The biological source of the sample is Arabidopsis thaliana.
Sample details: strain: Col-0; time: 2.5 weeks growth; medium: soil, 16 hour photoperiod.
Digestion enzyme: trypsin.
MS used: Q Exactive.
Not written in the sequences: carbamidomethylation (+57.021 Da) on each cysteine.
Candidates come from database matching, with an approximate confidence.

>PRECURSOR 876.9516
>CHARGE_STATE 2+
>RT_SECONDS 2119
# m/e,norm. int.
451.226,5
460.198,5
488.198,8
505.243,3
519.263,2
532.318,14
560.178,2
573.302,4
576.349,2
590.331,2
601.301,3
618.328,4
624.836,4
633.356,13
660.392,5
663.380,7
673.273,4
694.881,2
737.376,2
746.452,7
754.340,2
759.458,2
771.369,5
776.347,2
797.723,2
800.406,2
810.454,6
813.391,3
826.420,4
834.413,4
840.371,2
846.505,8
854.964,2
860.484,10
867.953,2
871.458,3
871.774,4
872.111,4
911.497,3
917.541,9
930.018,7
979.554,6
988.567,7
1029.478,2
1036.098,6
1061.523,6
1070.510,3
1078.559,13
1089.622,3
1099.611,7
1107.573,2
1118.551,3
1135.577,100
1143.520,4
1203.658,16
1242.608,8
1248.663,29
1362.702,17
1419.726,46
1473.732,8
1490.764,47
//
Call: VYAGNLGW(diox)NLTSQGLK [0.90]
Error: +2.5 ppm
Matched intensity: 65%
Measured neutral mass: 1751.889 Da
Order not fixed by the main ion series: V1-Y2, S12-K16
Peak assignments: b5 = 505.243; y5 = 532.318; a6 = 590.331; b6-NH3 = 601.301; b6 = 618.328; y11++ = 624.836; y6 = 633.356; y14-NH3++ = 737.376; y7 = 746.452; y8 = 860.484; precursor-H2O++ = 867.953; y9-NH3 = 1061.523; y9 = 1078.559; y10-NH3 = 1118.551; y10 = 1135.577; y11 = 1248.663; y12 = 1362.702; y13 = 1419.726; y14-NH3 = 1473.732; y14 = 1490.764